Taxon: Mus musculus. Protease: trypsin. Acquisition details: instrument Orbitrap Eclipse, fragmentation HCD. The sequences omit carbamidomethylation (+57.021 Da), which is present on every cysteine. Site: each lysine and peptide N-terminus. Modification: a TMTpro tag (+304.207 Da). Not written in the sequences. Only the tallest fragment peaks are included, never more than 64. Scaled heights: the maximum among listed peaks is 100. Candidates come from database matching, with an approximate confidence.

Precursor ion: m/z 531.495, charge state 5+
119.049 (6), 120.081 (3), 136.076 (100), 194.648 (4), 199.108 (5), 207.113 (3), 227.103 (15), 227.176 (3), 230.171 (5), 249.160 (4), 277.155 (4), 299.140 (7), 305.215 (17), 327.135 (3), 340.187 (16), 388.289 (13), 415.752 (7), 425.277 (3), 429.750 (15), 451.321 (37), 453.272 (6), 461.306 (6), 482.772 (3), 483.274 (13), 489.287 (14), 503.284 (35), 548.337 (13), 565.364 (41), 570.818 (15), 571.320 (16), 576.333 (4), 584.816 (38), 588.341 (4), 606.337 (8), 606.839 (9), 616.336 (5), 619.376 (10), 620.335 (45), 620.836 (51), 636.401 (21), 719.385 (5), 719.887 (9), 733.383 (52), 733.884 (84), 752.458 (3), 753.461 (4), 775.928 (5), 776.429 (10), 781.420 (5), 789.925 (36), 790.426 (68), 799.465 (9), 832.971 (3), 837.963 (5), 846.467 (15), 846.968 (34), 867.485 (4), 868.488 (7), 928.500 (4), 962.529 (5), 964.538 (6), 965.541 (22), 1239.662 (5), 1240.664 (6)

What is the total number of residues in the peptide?
Its length is 16 residues.

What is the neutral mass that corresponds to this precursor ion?
2652.439 Da, calculated as (m/z − 1.00728) × 5.

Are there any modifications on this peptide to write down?
No modification to report.

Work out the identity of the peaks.
m/z 136.076: Imm-Y
m/z 733.884: b9^2 M+1
m/z 733.383: b9^2
m/z 620.836: b7^2 M+1
m/z 620.335: b7^2
m/z 565.364: y2
m/z 584.816: b6^2
m/z 451.321: y1
m/z 789.925: b10^2
m/z 503.284: b5^2
m/z 636.401: y3
m/z 305.215: whole tag
m/z 340.187: int. PEL
m/z 227.103: int. PE
m/z 846.467: b11^2
m/z 429.750: b4^2
m/z 548.337: y2-NH3
m/z 619.376: y3-NH3
m/z 799.465: y4
m/z 299.140: int. YY-CO
m/z 453.272: int. PELL
m/z 1240.664: b7 M+1
m/z 616.336: int. PELLY
m/z 1239.662: b7
m/z 962.529: y5
m/z 199.108: int. PE-CO
m/z 249.160: int. LY-CO
m/z 277.155: int. LY
m/z 120.081: Imm-F
m/z 327.135: int. YY
m/z 227.176: int. LL

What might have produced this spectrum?
RHPYFYAPELLYYANK
Posterior probability: 99%

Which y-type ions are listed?
y1, y2, y3, y4 and y5.

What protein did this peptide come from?
Albumin (ALB, P02769, Bos taurus), residues 168 to 183.